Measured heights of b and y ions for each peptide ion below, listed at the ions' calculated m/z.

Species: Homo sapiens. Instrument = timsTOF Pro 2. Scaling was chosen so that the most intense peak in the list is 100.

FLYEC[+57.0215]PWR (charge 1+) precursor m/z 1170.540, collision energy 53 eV
261.160 (65) [b2], 424.223 (70) [b3], 618.282 (100) [y4]
713.296 (34) [b5], 747.324 (42) [y5], 910.388 (4) [y6]
996.428 (30) [b7]

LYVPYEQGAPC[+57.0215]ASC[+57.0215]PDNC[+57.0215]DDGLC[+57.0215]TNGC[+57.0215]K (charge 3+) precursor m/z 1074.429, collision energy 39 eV
277.155 (63) [b2], 364.165 (59) [y3], 376.223 (100) [b3]
473.276 (48) [b4], 478.208 (37) [y4], 579.255 (74) [y5]
636.339 (78) [b5], 739.286 (42) [y6], 765.382 (63) [b6]
813.303 (57) [y14++], 852.370 (32) [y7], 893.318 (39) [y15++]
893.440 (64) [b7], 909.392 (29) [y8], 936.834 (46) [y16++]
1021.499 (52) [b9], 1100.895 (46) [y19++], 1136.413 (32) [y20++]
1139.446 (11) [y10], 1164.924 (9) [y21++], 1349.620 (26) [b12]
1423.533 (28) [y25++]

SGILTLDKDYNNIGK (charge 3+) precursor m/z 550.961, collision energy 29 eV
204.134 (29) [y2], 258.145 (22) [b3], 317.218 (12) [y3]
371.229 (20) [b4], 431.261 (13) [y4], 472.258 (3) [b9++]
472.277 (16) [b5], 476.248 (27) [y8++], 533.762 (42) [y9++]
545.304 (15) [y5], 590.304 (32) [y10++], 640.828 (100) [y11++]
697.370 (80) [y12++], 708.367 (15) [y6], 753.912 (27) [y13++]
782.422 (29) [y14++], 823.394 (21) [y7], 943.509 (11) [b9]
951.489 (17) [y8], 1066.516 (18) [y9], 1179.600 (11) [y10]
1220.616 (9) [b11]

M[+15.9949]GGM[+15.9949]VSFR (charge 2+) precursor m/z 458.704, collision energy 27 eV
262.086 (76) [b3], 322.187 (47) [y2], 409.121 (50) [b4]
409.219 (35) [y3], 508.189 (50) [b5], 508.288 (100) [y4]
595.221 (55) [b6], 655.323 (39) [y5], 712.345 (30) [y6]
742.290 (44) [b7], 769.366 (69) [y7]

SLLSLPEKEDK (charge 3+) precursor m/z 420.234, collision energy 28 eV
373.190 (14) [y6++], 391.182 (14) [y3], 519.277 (36) [y4]
529.790 (23) [y9++], 611.376 (15) [b6], 648.320 (43) [y5]
745.373 (100) [y6], 858.457 (22) [y7], 945.489 (6) [y8]

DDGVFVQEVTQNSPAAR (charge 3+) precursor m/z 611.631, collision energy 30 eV
231.061 (33) [b2], 288.083 (56) [b3], 387.151 (25) [b4]
414.246 (96) [y4], 422.717 (81) [y8++], 472.251 (53) [y9++]
501.278 (100) [y5], 534.219 (31) [b5], 600.802 (78) [y11++]
615.321 (75) [y6], 633.288 (51) [b6], 650.336 (50) [y12++]
723.870 (21) [y13++], 743.379 (52) [y7], 761.346 (44) [b7]
844.427 (76) [y8], 890.389 (37) [b8], 943.496 (30) [y9]
1072.538 (27) [y10]